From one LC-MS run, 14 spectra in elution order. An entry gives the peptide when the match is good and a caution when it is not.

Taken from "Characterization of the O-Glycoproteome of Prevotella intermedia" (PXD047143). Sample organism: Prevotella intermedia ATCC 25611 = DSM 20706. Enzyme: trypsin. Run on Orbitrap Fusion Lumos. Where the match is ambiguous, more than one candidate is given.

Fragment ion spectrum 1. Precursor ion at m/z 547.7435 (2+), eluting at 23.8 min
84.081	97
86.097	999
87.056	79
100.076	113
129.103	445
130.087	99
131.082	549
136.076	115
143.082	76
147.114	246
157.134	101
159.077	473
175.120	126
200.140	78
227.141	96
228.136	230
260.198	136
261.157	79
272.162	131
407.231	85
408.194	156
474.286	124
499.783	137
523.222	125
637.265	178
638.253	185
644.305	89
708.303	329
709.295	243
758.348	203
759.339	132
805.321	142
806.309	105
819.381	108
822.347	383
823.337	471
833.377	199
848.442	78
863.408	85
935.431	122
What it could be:
1. SALN[Deamidated]ANDM[Oxidation]NK (weak, 45%)
2. SALNANDM[Oxidation]NK as its M+1 isotope (very weak, 25%)
3. SALNAN[Deamidated]DM[Oxidation]NK (very weak, 25%)
Precursor neutral mass: 1093.472 Da
Assignments under the best match: 86.097: immonium L/I, 131.082: a2+, 159.077: b2+, 823.337: y7+, 129.103: y1-H2O+, 708.303: y6+, 147.114: y1+, 637.265: y5+, 408.194: y3+, 805.321: y7-H2O+, 272.162: b3+, 523.222: y4+, 806.309: y7-NH3+, 130.087: y1-NH3+, 84.081: immonium K-NH3, 644.305: y6-CH4SO+, 87.056: immonium N, 261.157: y2+

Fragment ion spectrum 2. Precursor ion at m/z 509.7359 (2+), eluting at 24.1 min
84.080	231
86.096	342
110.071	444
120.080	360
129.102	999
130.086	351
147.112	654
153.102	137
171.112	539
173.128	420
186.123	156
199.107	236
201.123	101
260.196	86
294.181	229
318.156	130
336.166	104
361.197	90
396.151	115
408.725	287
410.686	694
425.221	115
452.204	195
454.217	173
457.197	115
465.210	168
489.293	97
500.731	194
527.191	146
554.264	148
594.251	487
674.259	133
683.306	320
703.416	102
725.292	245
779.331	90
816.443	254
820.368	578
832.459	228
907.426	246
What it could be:
1. [Delta:H(2)C(2)]-ATHEEMFK (strong, 85%)
Calculated mass: 1017.4590 Da
Bonds covered: 6 of 7
Precursor neutral mass: 1017.457 Da
Assignments: 129.102: y1-H2O+, 410.686: y6++, 147.112: y1+, 820.368: y6+, 171.112: a2+, 594.251: b5+, 110.071: immonium H, 120.080: immonium F, 130.086: y1-NH3+, 683.306: y5+, 725.292: b6+, 199.107: b2+, 84.080: immonium K-NH3, 294.181: y2+, 452.204: y7-H2O++, 500.731: parent-H2O++, 465.210: b4+, 554.264: y4+, 527.191: int(HEEM), 318.156: b3-H2O+, 425.221: y3+, 396.151: int(HEE), 336.166: b3+

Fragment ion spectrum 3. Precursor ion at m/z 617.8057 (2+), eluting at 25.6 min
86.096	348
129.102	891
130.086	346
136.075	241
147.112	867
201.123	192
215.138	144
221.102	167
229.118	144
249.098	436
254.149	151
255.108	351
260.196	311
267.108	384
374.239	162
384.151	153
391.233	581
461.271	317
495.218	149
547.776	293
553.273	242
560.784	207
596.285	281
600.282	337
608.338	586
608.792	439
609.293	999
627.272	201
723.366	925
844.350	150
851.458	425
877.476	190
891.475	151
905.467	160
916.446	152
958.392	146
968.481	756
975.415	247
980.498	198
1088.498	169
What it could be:
1. [Delta:H(2)C(2)]-NNEKDFSNLK (strong, 90%)
Calculated mass: 1233.5990 Da
Bonds covered: 9 of 9
Precursor neutral mass: 1233.597 Da
Assignments: 609.293: parent-NH3++, 723.366: y6+, 129.102: y1-H2O+, 147.112: y1+, 608.338: y5+, 851.458: y7+, 255.108: b2+, 86.096: immonium L/I, 130.086: y1-NH3+, 461.271: y4+, 260.196: y2+, 547.776: y9++, 975.415: b8+, 627.272: b5+, 980.498: y8+, 1088.498: b9+, 374.239: y3+, 384.151: b3+, 844.350: b7-NH3+, 495.218: b4-NH3+, 958.392: b8-NH3+

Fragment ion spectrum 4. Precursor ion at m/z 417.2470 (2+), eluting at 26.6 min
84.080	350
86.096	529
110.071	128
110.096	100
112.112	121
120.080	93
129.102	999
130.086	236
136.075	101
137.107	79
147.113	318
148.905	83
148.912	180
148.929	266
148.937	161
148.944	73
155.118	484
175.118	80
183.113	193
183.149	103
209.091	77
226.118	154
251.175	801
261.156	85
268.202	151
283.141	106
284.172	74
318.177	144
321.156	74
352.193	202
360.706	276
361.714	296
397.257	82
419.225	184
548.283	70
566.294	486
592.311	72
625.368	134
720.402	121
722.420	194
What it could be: unidentified
Precursor neutral mass: 832.479 Da

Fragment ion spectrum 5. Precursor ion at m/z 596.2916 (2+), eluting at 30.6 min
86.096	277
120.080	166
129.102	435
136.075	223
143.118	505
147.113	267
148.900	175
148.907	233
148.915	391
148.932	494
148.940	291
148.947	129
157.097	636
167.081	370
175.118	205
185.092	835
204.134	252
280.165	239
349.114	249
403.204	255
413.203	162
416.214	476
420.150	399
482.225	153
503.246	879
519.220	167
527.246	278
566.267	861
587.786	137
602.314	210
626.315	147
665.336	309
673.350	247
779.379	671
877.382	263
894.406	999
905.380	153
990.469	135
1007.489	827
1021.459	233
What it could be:
1. [Delta:H(2)C(2)]-ASLDNVYNNR (strong, 90%)
Calculated mass: 1190.5680 Da
Bonds covered: 7 of 9
Precursor neutral mass: 1190.569 Da
Assignments: 894.406: y7+, 566.267: y4+, 185.092: b2+, 1007.489: y8+, 779.379: y6+, 157.097: a2+, 167.081: b2-H2O+, 665.336: y5+, 527.246: b5+, 86.096: immonium L/I, 877.382: y7-NH3+, 403.204: y3+, 280.165: b3-H2O+, 136.075: immonium Y, 175.118: y1+, 413.203: b4+, 626.315: b6+, 990.469: y8-NH3+

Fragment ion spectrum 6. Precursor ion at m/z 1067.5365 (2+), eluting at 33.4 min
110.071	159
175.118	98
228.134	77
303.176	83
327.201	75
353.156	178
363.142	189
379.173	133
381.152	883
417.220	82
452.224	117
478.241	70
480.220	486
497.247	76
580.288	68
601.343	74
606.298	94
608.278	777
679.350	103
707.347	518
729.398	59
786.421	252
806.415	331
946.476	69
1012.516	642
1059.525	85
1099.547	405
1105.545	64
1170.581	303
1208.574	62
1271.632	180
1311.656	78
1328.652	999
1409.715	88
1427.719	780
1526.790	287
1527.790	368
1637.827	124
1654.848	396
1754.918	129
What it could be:
1. [Formyl]-AGSHVQVVGTASPEGGAALNQR (strong, 85%)
2. AGS[Formyl]HVQVVGTASPEGGAALNQR (very weak, 5%)
Same sequence; the site is what is uncertain.
Calculated mass: 2133.0563 Da
Bonds covered: 15 of 21
Precursor neutral mass: 2133.058 Da
Assignments under the best match: 1328.652: y14+, 381.152: b4+, 1427.719: y15+, 608.278: b6+, 1012.516: y10+, 707.347: b7+, 480.220: b5+, 1099.547: y11+, 1654.848: y17+, 1527.790: y16+ isotope, 806.415: b8+, 1170.581: y12+, 1526.790: y16+, 786.421: y8+, 363.142: b4-H2O+, 1271.632: y13+, 353.156: a4+, 110.071: immonium H, 1637.827: y17-NH3+, 452.224: a5+, 679.350: a7+, 175.118: y1+, 1409.715: y15-H2O+, 303.176: y2+, 417.220: y3+, 228.134: int(VQ), 327.201: int(VQV), 601.343: y5+, 946.476: b10-H2O+, 729.398: y7+

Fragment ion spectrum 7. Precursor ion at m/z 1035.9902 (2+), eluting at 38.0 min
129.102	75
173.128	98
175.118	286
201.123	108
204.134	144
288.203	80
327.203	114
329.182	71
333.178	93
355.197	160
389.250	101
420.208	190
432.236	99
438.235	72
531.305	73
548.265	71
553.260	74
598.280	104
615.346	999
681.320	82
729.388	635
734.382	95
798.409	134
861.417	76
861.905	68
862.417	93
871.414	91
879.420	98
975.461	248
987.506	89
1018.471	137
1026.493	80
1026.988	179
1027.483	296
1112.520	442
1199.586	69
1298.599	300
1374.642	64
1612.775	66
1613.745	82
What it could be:
1. ESIQSNLWHNNSEVAWR as its M+1 isotope (moderate, 70%)
2. ESIQSN[Deamidated]LWHNNSEVAWR (very weak, 25%)
A deamidated peptide is hard to tell from a heavier isotope of the unmodified one.
Precursor neutral mass: 2069.966 Da (M+1 peak)
Assignments under the best match: 1112.520: y9+, 1298.599: y10+, 1027.483: parent-NH3++ isotope, 175.118: y1+, 975.461: y8+, 1026.988: parent-NH3++, 432.236: y3+, 862.417: y7+ isotope, 1026.493: parent-H2O++, 861.417: y7+, 531.305: y4+, 329.182: int(SIQ), 548.265: b9++, 861.905: y14-H2O++, 1612.775: y13+

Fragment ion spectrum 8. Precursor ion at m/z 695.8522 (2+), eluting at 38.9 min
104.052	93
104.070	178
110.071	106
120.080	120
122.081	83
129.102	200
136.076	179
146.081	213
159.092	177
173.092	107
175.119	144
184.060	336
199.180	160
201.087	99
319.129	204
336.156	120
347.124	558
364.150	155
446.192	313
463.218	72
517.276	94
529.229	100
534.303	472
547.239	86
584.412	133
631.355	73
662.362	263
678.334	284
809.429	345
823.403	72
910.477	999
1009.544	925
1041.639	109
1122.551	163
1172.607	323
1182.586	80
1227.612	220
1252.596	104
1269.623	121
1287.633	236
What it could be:
1. [Delta:H(2)C(2)]-IEGEITQYQQR (weak, 40%)
Precursor neutral mass: 1389.690 Da
Assignments: 136.076: immonium Y, 1122.551: y9+, 175.119: y1+, 823.403: y6+

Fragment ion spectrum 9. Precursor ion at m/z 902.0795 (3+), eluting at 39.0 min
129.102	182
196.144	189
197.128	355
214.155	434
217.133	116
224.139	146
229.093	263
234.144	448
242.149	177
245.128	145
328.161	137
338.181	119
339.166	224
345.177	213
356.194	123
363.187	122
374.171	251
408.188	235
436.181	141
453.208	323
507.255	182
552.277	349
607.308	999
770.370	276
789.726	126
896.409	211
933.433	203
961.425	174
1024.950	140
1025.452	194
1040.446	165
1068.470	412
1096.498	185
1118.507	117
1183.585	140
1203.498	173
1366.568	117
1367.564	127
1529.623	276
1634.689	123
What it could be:
1. QLNNVSGASSLNDNH[Carbamidomethyl]YYYPFESK (very weak, 35%)
Precursor neutral mass: 2703.217 Da
Assignments: 607.308: y5+, 234.144: y2+, 214.155: a2+, 1068.470: y18++, 552.277: b5-NH3+, 453.208: b4-NH3+, 770.370: y6+, 229.093: int(NN), 374.171: int(PFE), 408.188: int(YPF), 339.166: b3-NH3+, 345.177: y3-H2O+, 896.409: parent-NH3+++, 933.433: y7+, 1025.452: y17++ isotope, 1096.498: y8+, 129.102: y1-H2O+, 242.149: b2+, 224.139: b2-H2O+, 245.128: int(PF), 1024.950: y17++, 328.161: int(NNV), 356.194: b3+, 363.187: y3+, 338.181: b3-H2O+, 217.133: int(PF-CO)

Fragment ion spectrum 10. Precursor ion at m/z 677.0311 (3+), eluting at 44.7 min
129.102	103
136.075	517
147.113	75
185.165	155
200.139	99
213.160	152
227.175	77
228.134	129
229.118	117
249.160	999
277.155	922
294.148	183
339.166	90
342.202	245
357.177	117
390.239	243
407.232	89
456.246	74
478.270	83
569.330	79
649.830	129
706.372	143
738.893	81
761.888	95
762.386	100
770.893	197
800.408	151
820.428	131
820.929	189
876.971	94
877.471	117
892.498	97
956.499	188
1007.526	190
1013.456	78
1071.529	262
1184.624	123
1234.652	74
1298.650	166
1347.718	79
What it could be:
1. IYLVELNIDGVNHAAIM[Oxidation]K (very strong, 99%)
Calculated mass: 2028.0714 Da
Bonds covered: 12 of 17
Precursor neutral mass: 2028.071 Da
Assignments: 249.160: a2+, 277.155: b2+, 136.075: immonium Y, 1071.529: y10+, 342.202: int(LVE), 390.239: b3+, 770.893: y14++, 1007.526: y10-CH4SO+, 820.929: y15++ isotope, 956.499: y9+, 294.148: y2+, 1298.650: y12+, 185.165: int(LV-CO), 213.160: int(LV), 800.408: y7+, 706.372: y13++, 820.428: y15++, 649.830: y12++, 228.134: int(LN), 357.177: int(ELN), 877.471: y16++ isotope, 229.118: int(VE), 129.102: y1-H2O+, 762.386: y14-NH3++, 200.139: int(LN-CO), 892.498: y9-CH4SO+, 761.888: y14-H2O++, 876.971: y16++, 339.166: int(ELN-H2O), 407.232: y3+, 478.270: y4+, 738.893: y14-CH4SO++, 147.113: y1+, 1234.652: y12-CH4SO+, 456.246: int(VELN)

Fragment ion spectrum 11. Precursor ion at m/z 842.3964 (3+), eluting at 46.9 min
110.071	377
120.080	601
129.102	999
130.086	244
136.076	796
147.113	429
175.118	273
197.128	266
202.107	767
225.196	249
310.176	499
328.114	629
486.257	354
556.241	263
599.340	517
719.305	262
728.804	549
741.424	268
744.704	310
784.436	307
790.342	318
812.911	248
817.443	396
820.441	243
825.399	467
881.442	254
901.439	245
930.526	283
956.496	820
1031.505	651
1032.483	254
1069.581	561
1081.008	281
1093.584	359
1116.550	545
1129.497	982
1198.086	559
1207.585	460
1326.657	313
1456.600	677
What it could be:
1. KEDLLN[Deamidated]EIIPDDPNQAYDMYK (strong, 95%)
Calculated mass: 2524.1679 Da
Bonds covered: 10 of 20
Precursor neutral mass: 2524.167 Da
Assignments: 129.102: y1-H2O+, 1129.497: y9+, 956.496: b8+, 136.076: immonium Y, 1456.600: y12+, 328.114: int(PDD), 1069.581: b9+, 728.804: y12++, 599.340: b5+, 310.176: y2+, 825.399: b7-H2O+, 147.113: y1+, 486.257: b4+, 790.342: y6+, 556.241: y4+, 719.305: y5+, 130.086: y1-NH3+

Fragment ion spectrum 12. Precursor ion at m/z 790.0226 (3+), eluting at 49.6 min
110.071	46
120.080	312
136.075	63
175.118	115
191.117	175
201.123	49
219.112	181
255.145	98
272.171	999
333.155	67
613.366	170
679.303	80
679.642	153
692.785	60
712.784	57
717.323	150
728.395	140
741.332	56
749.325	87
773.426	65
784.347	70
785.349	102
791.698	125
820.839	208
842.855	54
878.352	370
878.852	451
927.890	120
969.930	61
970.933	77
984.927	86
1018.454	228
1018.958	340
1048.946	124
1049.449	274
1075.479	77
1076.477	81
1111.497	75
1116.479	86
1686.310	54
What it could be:
1. FANPYQAAQYGYIDDVIEPR + a calcium ion in place of two protons (+37.947 Da) (site open) (weak, 40%)
Precursor neutral mass: 2367.046 Da
Assignments: 272.171: y2+, 1018.958: y17++ isotope, 120.080: immonium F, 1018.454: y17++, 219.112: b2+, 191.117: a2+, 613.366: y5+, 679.642: y17+++ isotope, 717.323: y18+++, 728.395: y6+, 175.118: y1+, 255.145: y2-NH3+, 679.303: y17+++, 1075.479: y18++, 784.347: parent-NH3+++, 333.155: b3+, 136.075: immonium Y, 969.930: y16++

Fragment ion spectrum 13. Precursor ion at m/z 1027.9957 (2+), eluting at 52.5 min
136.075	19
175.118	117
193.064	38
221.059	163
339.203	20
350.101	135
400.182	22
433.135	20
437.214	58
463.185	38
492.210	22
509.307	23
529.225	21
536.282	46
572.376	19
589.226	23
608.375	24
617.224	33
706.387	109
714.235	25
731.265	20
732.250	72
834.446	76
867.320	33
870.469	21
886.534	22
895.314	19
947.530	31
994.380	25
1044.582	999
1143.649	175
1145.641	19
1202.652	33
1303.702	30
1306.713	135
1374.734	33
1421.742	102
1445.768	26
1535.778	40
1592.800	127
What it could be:
1. GM[Dioxidation]ELGNDYVPIQGLVFDR (strong, 90%)
Calculated mass: 2053.9779 Da
Bonds covered: 14 of 17
Precursor neutral mass: 2053.977 Da
Assignments: 1044.582: y9+, 1143.649: y10+, 221.059: b2+, 1306.713: y11+, 350.101: b3+, 1592.800: y14+, 175.118: y1+, 706.387: y6+, 1421.742: y12+, 834.446: y7+, 732.250: b7-NH3+, 437.214: y3+, 536.282: y4+, 1535.778: y13+, 463.185: b4+, 193.064: a2+, 617.224: b6-NH3+, 947.530: y8+, 994.380: b9-NH3+, 608.375: int(PIQGLV), 509.307: int(PIQGL), 492.210: int(NDYV), 400.182: int(LGND), 731.265: b7-H2O+, 339.203: int(PIQ), 136.075: immonium Y, 895.314: b8-NH3+

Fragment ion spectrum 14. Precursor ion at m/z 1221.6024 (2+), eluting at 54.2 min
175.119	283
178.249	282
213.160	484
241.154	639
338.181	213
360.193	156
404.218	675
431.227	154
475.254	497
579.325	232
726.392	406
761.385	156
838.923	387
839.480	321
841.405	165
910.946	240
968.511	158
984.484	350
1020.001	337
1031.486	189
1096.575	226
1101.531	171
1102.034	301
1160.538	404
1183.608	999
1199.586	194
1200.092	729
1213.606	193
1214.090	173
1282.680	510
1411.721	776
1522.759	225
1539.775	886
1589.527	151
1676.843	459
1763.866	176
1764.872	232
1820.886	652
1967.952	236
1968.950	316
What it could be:
1. [Delta:H(2)C(2)]-TLYAFGSHQEVSQELFQLYR (moderate, 80%)
Precursor neutral mass: 2441.190 Da
Assignments: 1183.608: y9+, 1539.775: y12+, 1411.721: y11+, 404.218: b3+, 1820.886: y15+, 241.154: b2+, 1282.680: y10+, 475.254: b4+, 213.160: a2+, 1676.843: y13+, 726.392: y5+, 1160.538: b10+, 838.923: y13++, 984.484: y16++, 1020.001: y17++, 839.480: y6+, 1968.950: y16+ isotope, 1102.034: y18++ isotope, 175.119: y1+, 910.946: y15++, 1967.952: y16+, 1764.872: y14+ isotope, 579.325: y4+, 1096.575: y8+, 1522.759: y12-NH3+, 338.181: y2+, 1031.486: b9+, 1763.866: y14+, 1101.531: y18++, 968.511: y7+, 761.385: y12-H2O++